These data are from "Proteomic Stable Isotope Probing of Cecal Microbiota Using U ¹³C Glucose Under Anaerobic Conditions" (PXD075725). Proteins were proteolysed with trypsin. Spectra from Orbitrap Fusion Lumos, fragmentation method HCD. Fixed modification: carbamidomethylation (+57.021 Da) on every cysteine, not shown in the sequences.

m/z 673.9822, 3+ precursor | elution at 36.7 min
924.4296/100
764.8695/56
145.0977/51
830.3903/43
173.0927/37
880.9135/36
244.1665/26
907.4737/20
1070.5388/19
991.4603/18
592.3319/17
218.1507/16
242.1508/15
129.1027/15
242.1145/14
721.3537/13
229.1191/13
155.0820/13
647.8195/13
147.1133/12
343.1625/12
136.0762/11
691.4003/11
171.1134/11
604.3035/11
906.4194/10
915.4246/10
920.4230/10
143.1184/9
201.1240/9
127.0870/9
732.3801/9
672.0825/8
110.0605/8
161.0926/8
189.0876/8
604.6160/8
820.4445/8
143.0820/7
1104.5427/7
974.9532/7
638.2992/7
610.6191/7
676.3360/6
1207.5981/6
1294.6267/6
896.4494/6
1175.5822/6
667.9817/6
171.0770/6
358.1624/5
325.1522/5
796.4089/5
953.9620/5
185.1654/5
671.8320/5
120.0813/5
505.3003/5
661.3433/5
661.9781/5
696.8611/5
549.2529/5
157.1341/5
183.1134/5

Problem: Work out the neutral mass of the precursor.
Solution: The expression (m/z − 1.00728) × 3 evaluates to 2018.925 Da.

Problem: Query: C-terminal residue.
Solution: Lysine, written K.

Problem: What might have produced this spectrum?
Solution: ATSTMSFSHYSEVSSSIAK - very strong, 99%

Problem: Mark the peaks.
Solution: 924.4296 (y(17) 2+), 764.8695 (y(14) 2+), 145.0977 (a(2)), 830.3903 (y(15) 2+), 173.0927 (b(2)), 880.9135 (y(16) 2+), 907.4737 (y(9)), 1070.5388 (y(10)), 592.3319 (y(6)), 218.1507 (y(2)), 129.1027 (y(1)-H2O), 242.1145 (b(3)-H2O), 721.3537 (y(13) 2+), 229.1191 (int. EV), 155.0820 (b(2)-H2O), 647.8195 (y(12) 2+), 147.1133 (y(1)), 343.1625 (b(4)-H2O), 136.0762 (imm(Y)), 691.4003 (y(7)), 604.3035 (y(11) 2+), 915.4246 (y(17)-H2O 2+), 201.1240 (y(2)-NH3), 161.0926 (int. TS-CO), 189.0876 (int. TS), 820.4445 (y(8)), 974.9532 (y(18) 2+), 1207.5981 (y(11)), 1294.6267 (y(12)), 667.9817 (prec-H2O 3+), 171.0770 (int. TS-H2O), 120.0813 (imm(F)), 505.3003 (y(5))

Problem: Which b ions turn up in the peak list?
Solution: b2.